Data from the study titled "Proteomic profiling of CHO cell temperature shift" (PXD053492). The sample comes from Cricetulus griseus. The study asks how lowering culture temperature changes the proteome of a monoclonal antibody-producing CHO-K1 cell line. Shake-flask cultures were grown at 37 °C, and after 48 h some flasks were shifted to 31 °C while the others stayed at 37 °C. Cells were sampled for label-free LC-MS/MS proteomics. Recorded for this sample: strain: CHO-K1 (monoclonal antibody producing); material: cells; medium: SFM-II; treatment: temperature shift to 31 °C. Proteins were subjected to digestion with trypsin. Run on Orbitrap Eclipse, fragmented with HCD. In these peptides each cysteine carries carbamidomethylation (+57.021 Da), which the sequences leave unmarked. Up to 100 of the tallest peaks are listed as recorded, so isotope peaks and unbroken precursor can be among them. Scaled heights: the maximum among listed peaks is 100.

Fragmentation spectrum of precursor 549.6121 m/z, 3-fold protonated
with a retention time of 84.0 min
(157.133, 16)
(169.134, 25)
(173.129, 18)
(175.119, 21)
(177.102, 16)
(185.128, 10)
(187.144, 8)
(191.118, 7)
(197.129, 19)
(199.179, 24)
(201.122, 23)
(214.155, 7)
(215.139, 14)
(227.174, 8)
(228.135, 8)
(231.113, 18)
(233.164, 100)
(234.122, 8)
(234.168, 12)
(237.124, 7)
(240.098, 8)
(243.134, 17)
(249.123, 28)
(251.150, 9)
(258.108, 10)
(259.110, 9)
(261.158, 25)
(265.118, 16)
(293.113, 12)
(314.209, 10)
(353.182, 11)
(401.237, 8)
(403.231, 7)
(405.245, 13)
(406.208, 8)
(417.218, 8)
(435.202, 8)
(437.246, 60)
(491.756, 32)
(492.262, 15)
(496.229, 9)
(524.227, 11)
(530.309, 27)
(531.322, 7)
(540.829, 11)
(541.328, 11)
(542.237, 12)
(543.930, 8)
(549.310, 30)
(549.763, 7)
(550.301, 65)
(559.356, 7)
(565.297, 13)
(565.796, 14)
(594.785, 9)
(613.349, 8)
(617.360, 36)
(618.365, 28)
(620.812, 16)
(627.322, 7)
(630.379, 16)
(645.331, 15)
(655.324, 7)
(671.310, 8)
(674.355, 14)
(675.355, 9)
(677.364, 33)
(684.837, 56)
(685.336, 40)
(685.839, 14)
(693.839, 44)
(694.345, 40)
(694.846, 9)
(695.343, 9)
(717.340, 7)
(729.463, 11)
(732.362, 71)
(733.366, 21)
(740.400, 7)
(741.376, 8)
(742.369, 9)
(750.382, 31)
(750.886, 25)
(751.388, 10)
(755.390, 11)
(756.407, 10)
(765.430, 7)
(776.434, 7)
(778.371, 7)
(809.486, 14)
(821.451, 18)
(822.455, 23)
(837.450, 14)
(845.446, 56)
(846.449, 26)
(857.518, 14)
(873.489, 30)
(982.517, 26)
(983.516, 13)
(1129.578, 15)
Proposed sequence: FLEQFHLSDINQR
Probability: 99%
Runners-up: -
PTMs: none | Molecular formula: C74H111N21O22 | Monoisotopic mass: 1645.8213 Da | Cleavages seen: 10 of 12 | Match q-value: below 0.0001 | Observed mass: 1645.814 Da | Order not fixed by the main ion series: E3-Q4, N11-Q12
Peak labels: y1 at 175.119, a2 at 233.164, a2 M+1 at 234.168, b2 at 261.158, y3 at 417.218, y8^2 at 491.756, y8^2 M+1 at 492.262, y4 at 530.309, internal EQFH at 542.237, precursor-17^3 at 543.930, y9^2 at 565.297, y9^2 M+1 at 565.796, y10-17^2 at 620.812, y5-18 at 627.322, y5 at 645.331, y11-18^2 at 684.837, y11-18^2 M+1 at 685.336, y11-18^2 M+2 at 685.839, y11^2 at 693.839, y11^2 M+1 at 694.345, y11^2 M+2 at 694.846, y11^2 M+3 at 695.343, y6 at 732.362, y6 M+1 at 733.366, y12-18^2 at 741.376, y12^2 at 750.382, y12^2 M+1 at 750.886, y12^2 M+2 at 751.388, y7 at 845.446, y7 M+1 at 846.449, y8 at 982.517, y8 M+1 at 983.516, y9 at 1129.578